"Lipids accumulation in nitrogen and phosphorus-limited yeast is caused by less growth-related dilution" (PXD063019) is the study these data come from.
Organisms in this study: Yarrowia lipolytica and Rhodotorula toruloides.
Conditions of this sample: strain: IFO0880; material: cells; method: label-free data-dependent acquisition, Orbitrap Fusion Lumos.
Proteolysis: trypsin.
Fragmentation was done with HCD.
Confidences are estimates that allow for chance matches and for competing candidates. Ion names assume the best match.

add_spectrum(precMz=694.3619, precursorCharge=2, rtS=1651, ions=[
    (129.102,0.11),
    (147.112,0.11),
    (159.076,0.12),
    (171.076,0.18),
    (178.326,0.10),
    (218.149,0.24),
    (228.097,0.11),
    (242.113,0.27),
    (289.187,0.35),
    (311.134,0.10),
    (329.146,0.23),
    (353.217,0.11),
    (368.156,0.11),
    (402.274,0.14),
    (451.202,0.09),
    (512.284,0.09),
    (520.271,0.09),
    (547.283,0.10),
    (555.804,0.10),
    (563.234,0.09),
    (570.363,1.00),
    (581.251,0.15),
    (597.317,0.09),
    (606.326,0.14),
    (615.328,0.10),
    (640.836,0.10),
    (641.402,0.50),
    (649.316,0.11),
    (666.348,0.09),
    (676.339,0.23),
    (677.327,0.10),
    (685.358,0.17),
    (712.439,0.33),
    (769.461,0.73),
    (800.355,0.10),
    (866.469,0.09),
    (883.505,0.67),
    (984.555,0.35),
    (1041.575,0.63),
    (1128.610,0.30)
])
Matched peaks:
147.11 y(1)
218.15 y(2)
289.19 y(3)
402.27 y(4)
570.36 y(6)
641.40 y(7)
712.44 y(8)
769.46 y(9)
883.51 y(10)
984.56 y(11)
1041.58 y(12)
1128.61 y(13)
615.33 y(14)^2
159.08 b(2)
129.10 y(1)-18
866.47 y(10)-17
512.28 y(12)-18^2
555.80 y(13)-18^2
606.33 y(14)-18^2
242.11 b(3)-18
329.15 b(4)-18
800.36 b(10)-18
685.36 p-18^2
Putative IDs:
1) ASTSGTNGAAPALAAK (confident)
Modifications: none
Elemental formula: C57H98N18O22
Explained intensity: 78%
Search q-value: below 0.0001
Precursor neutral mass: 1386.709 Da
Peptide ends: one end was not made by the enzyme